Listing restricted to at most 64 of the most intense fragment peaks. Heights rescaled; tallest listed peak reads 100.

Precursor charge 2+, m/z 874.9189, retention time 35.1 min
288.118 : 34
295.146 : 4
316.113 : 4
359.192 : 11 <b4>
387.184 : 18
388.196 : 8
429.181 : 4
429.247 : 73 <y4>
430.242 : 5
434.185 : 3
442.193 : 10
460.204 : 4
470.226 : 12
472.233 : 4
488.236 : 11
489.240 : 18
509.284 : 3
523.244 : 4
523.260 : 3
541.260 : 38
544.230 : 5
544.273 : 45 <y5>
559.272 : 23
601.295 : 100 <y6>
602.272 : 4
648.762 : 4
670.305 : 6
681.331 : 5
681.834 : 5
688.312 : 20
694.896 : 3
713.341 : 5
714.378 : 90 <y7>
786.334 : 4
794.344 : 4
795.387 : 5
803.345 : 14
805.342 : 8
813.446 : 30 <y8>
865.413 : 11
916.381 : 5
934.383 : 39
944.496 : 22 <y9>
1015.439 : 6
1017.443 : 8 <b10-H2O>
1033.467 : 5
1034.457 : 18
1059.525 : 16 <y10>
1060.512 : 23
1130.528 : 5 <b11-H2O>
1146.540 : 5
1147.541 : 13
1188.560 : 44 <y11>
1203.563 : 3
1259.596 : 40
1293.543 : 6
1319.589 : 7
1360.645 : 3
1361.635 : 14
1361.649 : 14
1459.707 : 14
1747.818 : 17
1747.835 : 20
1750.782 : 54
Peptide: STAVTTEDMVLGDPNAK 99%
Molecular formula: C72H121N19O29S; Theoretical neutral mass: 1747.8298 Da; Share of listed intensity explained: 42%; Backbone bonds with an ion: 9 of 16; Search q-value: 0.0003; Organism: Caulobacter vibrioides; Residues the ladder does not order: S1-V4, P14-K17

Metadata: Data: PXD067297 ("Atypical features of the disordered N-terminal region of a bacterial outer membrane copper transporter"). Taxon: Caulobacter vibrioides NA1000. Sample details: strain: NA1000; medium: PYE. The protein sample was treated with trypsin for digestion. For these measurements the instrument was timsTOF Pro.